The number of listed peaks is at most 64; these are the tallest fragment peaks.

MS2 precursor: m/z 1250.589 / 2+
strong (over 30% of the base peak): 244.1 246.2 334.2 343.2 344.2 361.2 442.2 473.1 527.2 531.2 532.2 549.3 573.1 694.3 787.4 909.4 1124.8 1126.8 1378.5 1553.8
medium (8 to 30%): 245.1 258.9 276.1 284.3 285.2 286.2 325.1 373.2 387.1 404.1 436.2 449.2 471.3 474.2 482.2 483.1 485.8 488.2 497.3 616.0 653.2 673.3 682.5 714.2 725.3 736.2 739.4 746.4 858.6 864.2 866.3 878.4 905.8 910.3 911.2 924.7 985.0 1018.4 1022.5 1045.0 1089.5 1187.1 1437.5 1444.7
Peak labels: y2 +VK at 246.2, y3 +D at 361.2, y4 +I at 474.2, y5 +G at 531.2, y6 +Y at 694.3, y8 +SQ at 909.4, y9 +L at 1022.5, y16^2+ at 878.4, b2 +NE at 244.1, b3 +V at 343.2, b4 +Q at 471.3, b6 +QM[+15.9949] at 746.4, b3-H2O at 325.1, y5 M+1 at 532.2, y8 M+1 at 910.3
Candidate: NEVQQM[+15.9949]LAQSAM[+15.9949]DLSQYGIDVK
Posterior probability: 0.99
PTMs: oxidation on M6 and oxidation on M12; Monoisotopic mass: 2499.1621 Da; Share of listed intensity explained: 33%; Bond coverage: 11 of 21; Species: Trichodesmium erythraeum; Observed mass: 2499.163 Da; Residues whose order the peaks leave open: N1-E2, Q5-M6, L7-D13, S15-Q16, V21-K22

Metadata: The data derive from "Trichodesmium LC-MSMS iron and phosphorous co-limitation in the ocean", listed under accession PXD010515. The sample was taken from Trichodesmium erythraeum IMS101. Experimental condition: strain: IMS101. Proteins were digested with trypsin. The peptides were measured on Orbitrap Fusion. Fragments were measured at unit resolution, so match them within 0.5 m/z.